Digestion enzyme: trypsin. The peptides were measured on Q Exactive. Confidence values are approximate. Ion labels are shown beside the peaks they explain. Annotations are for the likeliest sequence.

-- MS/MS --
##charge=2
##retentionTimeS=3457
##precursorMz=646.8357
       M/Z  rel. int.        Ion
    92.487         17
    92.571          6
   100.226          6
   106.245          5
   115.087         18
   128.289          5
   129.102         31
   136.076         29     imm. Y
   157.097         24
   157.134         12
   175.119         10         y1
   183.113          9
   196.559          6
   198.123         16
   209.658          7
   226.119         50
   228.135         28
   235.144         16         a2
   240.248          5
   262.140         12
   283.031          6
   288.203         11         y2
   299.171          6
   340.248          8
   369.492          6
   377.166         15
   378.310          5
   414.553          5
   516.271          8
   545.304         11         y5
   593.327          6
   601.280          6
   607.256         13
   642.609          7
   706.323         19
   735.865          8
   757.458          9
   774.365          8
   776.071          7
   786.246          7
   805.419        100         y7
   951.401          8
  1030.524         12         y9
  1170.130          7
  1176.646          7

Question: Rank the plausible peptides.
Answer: YVPQPYAGEIR (prob. 0.99)